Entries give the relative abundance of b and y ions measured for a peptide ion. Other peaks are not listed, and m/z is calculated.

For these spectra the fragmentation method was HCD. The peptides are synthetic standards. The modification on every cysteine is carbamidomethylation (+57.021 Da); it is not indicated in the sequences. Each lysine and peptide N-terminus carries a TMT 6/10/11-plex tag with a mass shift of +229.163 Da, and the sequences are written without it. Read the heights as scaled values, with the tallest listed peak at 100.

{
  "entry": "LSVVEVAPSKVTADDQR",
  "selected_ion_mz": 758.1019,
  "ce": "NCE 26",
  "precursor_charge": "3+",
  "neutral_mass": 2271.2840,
  "mz": [175.1190, 303.1775, 343.2543, 418.2045, 430.2863, 529.3547, 533.2314, 581.3249, 604.2686, 628.4232, 673.3673, 705.3162, 708.8859, 734.9606, 757.4657, 784.4948, 804.3846, 822.9413, 835.0187, 856.5341, 870.5372, 872.4756, 922.0098, 927.5712, 928.0507, 965.5258, 985.5641, 1049.5934, 1345.7273, 1416.7644],
  "intensity": [8, 100, 13, 13, 12, 14, 1, 1, 2, 12, 14, 4, 6, 5, 23, 4, 3, 3, 2, 12, 2, 4, 2, 11, 10, 6, 39, 3, 6, 2],
  "ann": ["y1", "y2", "b1", "y3", "b2", "b3", "y4", "y8 2+", "y5", "b4", "y10 2+", "y6", "y11 2+", "b10 2+", "b5", "b11 2+", "y7", "y13 2+", "b12 2+", "b6", "b13 2+", "y14 2+", "y15 2+", "b7", "b14 2+", "y16 2+", "b15 2+", "b16 2+", "y10", "y11"]
}

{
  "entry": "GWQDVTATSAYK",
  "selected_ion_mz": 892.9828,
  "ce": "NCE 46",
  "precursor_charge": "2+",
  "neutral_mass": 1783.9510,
  "mz": [287.1917, 376.2757, 473.2710, 539.3391, 601.3296, 610.3762, 697.4082, 716.3565, 798.4559, 815.4249, 869.4930, 916.4726, 970.5406, 987.5097, 1088.5574],
  "intensity": [63, 30, 28, 12, 20, 6, 5, 100, 3, 12, 2, 9, 2, 3, 1],
  "ann": ["b1", "y1", "b2", "y2", "b3", "y3", "y4", "b4", "y5", "b5", "y6", "b6", "y7", "b7", "b8"]
}

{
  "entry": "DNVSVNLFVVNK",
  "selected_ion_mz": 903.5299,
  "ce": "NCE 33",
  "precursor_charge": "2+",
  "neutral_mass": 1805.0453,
  "mz": [345.1971, 376.2757, 459.2401, 490.3187, 558.3085, 589.3871, 645.3405, 688.4555, 744.4089, 835.5239, 858.4518, 948.6080, 971.5359, 1062.6509, 1118.6044, 1161.7194, 1217.6727, 1248.7513, 1316.7412, 1347.8197, 1430.7841, 1461.8627],
  "intensity": [58, 71, 53, 100, 70, 81, 55, 49, 54, 52, 58, 28, 57, 51, 47, 14, 42, 39, 20, 9, 8, 13],
  "ann": ["b1", "y1", "b2", "y2", "b3", "y3", "b4", "y4", "b5", "y5", "b6", "y6", "b7", "y7", "b8", "y8", "b9", "y9", "b10", "y10", "b11", "y11"]
}

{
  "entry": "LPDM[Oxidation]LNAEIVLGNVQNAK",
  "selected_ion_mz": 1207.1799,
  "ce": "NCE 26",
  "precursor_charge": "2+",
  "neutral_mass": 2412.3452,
  "mz": [343.2543, 376.2757, 447.3128, 555.3340, 561.3558, 689.4144, 702.3694, 788.4828, 815.4534, 902.5257, 929.4964, 959.5472, 1000.5335, 1036.0564, 1072.6312, 1129.5760, 1171.6996, 1242.6602, 1284.7837, 1341.7285, 1413.8263, 1454.8126, 1484.8634, 1598.9064, 1859.0258],
  "intensity": [100, 34, 18, 90, 26, 27, 7, 11, 13, 8, 11, 54, 9, 61, 41, 21, 29, 18, 14, 16, 6, 10, 6, 8, 7],
  "ann": ["b1", "y1", "y2", "b3", "y3", "y4", "b4", "y5", "b5", "y6", "b6", "y7", "b7", "y17 2+", "y8", "b8", "y9", "b9", "y10", "b10", "y11", "b11", "y12", "y13", "y15"]
}

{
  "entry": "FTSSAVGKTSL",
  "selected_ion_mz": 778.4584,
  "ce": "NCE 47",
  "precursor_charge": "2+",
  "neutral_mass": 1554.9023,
  "mz": [132.1019, 219.1339, 377.2386, 478.2863, 565.3184, 618.8713, 652.3503, 677.4395, 723.3875, 734.4610, 822.4559, 833.5294, 879.4774, 904.5665, 991.5985, 1078.6306, 1179.6782],
  "intensity": [2, 3, 100, 45, 46, 4, 87, 9, 72, 28, 20, 14, 11, 4, 5, 3, 3],
  "ann": ["y1", "y2", "b1", "b2", "b3", "b8 2+", "b4", "y4", "b5", "y5", "b6", "y6", "b7", "y7", "y8", "y9", "y10"]
}

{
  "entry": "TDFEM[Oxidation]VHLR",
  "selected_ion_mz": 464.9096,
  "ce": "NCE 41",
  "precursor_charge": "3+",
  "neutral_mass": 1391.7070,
  "mz": [175.1190, 213.1346, 262.6688, 288.2030, 331.2179, 425.2619, 446.2448, 524.3303, 593.3132, 671.3657, 722.3558, 869.3912],
  "intensity": [26, 16, 2, 22, 8, 34, 100, 15, 31, 1, 26, 1],
  "ann": ["y1", "y3 2+", "y4 2+", "y2", "b1", "y3", "b2", "y4", "b3", "y5", "b4", "b5"]
}

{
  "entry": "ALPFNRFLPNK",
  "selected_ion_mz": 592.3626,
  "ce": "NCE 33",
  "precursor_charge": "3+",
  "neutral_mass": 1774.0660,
  "mz": [294.1894, 301.2073, 350.7314, 376.2757, 414.2914, 464.7820, 490.3187, 502.3161, 511.3441, 538.3162, 559.3376, 587.3714, 594.8582, 658.4125, 681.3982, 700.4555, 737.9402, 772.4555, 847.5239, 1188.7091],
  "intensity": [24, 24, 4, 11, 48, 31, 8, 2, 2, 9, 4, 100, 21, 10, 53, 12, 23, 5, 14, 2],
  "ann": ["y3 2+", "b1", "y4 2+", "y1", "b2", "b6 2+", "y2", "y6 2+", "b3", "b7 2+", "y7 2+", "y3", "b8 2+", "b4", "y9 2+", "y4", "y10 2+", "b5", "y5", "b8"]
}

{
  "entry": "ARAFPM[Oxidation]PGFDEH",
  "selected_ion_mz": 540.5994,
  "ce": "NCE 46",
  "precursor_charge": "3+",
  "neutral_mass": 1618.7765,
  "mz": [156.0768, 229.1579, 264.6764, 285.1194, 301.2073, 338.2106, 386.7370, 400.1463, 457.3084, 460.2547, 528.3455, 537.2918, 547.2147, 604.2361, 675.4139, 701.2889, 772.4667, 919.5021],
  "intensity": [100, 16, 6, 7, 6, 18, 21, 4, 7, 7, 4, 1, 2, 3, 11, 4, 5, 2],
  "ann": ["y1", "b2 2+", "b3 2+", "y2", "b1", "b4 2+", "b5 2+", "y3", "b2", "b6 2+", "b3", "b8 2+", "y4", "y5", "b4", "y6", "b5", "b6"]
}

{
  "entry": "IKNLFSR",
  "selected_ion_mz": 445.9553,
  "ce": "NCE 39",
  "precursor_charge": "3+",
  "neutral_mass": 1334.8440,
  "mz": [175.1190, 262.1510, 343.2543, 350.7597, 407.7812, 409.2194, 464.3232, 497.3058, 522.3035, 537.8574, 581.3734, 636.3464, 814.5551],
  "intensity": [65, 10, 15, 22, 100, 14, 81, 30, 10, 36, 37, 11, 1],
  "ann": ["y1", "y2", "b1", "b2 2+", "b3 2+", "y3", "b4 2+", "y6 2+", "y4", "b5 2+", "b6 2+", "y5", "b3"]
}